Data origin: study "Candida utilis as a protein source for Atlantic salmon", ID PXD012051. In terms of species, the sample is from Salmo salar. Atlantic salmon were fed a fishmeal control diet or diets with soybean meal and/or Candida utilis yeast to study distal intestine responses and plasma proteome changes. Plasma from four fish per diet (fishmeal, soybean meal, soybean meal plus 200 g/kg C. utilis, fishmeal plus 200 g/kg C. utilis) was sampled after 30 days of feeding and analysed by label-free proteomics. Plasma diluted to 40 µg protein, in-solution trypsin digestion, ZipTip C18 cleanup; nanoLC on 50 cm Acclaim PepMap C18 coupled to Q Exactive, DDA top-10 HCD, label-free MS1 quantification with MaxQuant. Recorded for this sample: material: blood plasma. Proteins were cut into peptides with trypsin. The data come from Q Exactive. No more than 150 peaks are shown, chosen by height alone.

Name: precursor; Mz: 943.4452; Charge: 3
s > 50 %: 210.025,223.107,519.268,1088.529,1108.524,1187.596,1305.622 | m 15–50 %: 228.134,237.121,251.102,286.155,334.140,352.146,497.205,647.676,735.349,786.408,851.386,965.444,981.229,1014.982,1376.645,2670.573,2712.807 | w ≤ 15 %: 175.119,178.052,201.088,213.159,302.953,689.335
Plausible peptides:
* SYTYVWVLSDTHAPTKEDTN[Deamidated]C[Carbamidomethyl]LAR (90%)
Backbone bonds with an ion: 9 of 23
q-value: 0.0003
Protein: ferroxidase (cp, A0A1S3KL83)
Measured neutral mass: 2827.314 Da
Order not fixed by the main ion series: S1-Y2, Y4-W6, L8-H12, P14-D18, T19-N20, C21-A23
Peak labels:
mz,ion
175.12,y1
213.16,internal-VL
223.11,a2
251.10,b2
286.16,internal-VW
334.14,b3-H2O
352.15,b3
497.21,b4-H2O
519.27,y4
735.35,y6
965.44,y17++
1014.98,y18++
1305.62,y11
1376.65,y12